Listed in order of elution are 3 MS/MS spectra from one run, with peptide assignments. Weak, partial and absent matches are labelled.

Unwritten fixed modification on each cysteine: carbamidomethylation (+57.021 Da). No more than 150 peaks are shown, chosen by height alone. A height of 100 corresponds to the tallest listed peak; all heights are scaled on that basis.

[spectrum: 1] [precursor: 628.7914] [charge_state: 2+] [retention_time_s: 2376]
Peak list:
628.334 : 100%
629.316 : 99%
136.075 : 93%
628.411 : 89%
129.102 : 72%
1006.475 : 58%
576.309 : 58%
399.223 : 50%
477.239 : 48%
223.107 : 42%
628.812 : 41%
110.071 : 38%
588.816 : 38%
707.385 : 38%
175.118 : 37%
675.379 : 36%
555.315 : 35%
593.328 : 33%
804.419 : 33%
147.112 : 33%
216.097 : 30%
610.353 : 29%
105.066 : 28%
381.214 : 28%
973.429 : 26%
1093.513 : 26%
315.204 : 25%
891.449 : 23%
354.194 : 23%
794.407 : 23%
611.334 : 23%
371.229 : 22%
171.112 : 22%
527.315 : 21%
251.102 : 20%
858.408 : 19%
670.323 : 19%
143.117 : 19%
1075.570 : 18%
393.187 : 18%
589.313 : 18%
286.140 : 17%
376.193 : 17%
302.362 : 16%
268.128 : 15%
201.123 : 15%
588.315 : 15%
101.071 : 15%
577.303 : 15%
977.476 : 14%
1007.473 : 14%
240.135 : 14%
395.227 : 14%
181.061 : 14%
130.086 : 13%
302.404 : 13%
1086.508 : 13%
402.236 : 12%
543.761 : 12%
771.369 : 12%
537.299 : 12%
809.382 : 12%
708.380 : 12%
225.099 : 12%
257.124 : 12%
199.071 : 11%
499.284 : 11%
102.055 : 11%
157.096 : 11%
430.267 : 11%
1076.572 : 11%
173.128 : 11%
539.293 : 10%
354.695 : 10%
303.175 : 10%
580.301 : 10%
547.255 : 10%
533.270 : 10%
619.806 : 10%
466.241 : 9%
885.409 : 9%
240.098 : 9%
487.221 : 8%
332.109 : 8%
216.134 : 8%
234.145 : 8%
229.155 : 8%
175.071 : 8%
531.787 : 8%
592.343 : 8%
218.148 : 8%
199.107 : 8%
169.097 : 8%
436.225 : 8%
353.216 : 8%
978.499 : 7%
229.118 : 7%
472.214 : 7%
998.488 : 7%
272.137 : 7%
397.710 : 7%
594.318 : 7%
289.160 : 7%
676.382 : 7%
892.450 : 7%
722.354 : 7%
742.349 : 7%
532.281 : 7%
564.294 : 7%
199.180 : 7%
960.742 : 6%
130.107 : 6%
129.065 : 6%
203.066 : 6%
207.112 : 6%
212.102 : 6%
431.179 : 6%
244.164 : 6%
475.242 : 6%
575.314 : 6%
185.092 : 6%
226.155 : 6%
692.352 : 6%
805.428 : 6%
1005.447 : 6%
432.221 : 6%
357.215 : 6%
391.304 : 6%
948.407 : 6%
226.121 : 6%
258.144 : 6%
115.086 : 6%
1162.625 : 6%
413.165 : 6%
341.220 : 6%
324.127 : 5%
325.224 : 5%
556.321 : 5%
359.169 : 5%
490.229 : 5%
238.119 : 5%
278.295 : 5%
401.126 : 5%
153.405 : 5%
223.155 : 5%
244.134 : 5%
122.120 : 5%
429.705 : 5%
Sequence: no reliable match

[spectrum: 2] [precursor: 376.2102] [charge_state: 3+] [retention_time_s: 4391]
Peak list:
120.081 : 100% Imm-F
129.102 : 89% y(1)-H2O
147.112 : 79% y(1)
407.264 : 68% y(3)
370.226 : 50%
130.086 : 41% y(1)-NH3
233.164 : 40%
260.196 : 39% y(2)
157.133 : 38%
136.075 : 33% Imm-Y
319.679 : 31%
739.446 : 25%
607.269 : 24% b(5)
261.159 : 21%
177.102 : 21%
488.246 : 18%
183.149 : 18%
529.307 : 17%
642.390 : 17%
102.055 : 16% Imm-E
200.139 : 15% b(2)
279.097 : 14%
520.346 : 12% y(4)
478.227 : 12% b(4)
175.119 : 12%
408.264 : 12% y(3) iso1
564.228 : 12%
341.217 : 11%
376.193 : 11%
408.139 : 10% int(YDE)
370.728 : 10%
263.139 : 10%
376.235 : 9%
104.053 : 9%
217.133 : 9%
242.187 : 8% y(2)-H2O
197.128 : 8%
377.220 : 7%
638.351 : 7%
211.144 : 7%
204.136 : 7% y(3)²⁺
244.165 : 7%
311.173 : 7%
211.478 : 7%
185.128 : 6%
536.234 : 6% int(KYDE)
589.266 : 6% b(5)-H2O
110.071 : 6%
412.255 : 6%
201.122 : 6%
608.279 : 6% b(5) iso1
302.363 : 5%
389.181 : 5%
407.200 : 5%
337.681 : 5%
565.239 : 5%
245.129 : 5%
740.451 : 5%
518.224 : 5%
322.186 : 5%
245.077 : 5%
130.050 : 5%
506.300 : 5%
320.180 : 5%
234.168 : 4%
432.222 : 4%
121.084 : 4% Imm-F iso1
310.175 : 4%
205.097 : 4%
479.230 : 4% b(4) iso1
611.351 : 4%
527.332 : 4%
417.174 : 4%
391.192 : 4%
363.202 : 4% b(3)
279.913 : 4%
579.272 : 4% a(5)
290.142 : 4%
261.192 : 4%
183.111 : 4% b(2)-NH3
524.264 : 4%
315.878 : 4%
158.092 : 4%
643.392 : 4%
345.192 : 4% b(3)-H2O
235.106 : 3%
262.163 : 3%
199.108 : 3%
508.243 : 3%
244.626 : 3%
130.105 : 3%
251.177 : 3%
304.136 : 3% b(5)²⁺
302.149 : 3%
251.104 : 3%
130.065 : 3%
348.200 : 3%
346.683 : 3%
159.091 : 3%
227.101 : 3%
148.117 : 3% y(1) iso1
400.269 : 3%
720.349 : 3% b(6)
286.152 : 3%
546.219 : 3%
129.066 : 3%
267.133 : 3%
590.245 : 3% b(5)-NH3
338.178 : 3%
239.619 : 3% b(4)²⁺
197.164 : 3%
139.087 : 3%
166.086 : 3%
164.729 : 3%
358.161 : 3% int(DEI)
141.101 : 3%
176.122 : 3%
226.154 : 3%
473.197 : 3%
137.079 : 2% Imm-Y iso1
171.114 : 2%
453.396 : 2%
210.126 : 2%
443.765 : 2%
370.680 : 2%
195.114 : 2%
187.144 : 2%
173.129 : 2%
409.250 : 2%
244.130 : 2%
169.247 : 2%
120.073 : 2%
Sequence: AKYDEIFLK
Estimated probability: 90%
Modified residues: none
Formula: C54H83N11O15
Error: +1.6 ppm

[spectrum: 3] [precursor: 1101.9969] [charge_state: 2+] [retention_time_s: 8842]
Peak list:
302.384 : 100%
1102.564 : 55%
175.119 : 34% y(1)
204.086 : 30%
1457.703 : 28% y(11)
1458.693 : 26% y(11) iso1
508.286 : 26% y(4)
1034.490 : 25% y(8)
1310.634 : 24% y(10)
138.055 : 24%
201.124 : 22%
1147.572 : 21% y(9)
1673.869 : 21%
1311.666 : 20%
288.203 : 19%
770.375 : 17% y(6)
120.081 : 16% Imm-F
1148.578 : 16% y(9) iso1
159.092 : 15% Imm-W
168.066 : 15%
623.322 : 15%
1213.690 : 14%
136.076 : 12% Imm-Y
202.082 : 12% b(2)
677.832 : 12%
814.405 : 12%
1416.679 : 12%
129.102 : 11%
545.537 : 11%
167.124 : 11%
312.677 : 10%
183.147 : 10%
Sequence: NSDDWQFYLTYFDSVFR
Estimated probability: 99%
Modified residues: none
Formula: C104H135N23O31
Error: +4.5 ppm
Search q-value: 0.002

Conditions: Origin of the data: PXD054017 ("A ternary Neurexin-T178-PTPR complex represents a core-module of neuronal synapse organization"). Species listed for the study: Mus musculus and Rattus norvegicus. Sample details: material: brain membrane fraction; treatment: none (input membranes); method: Q Exactive HF-X, HCD top25. Digest: trypsin. Fragmentation used: HCD.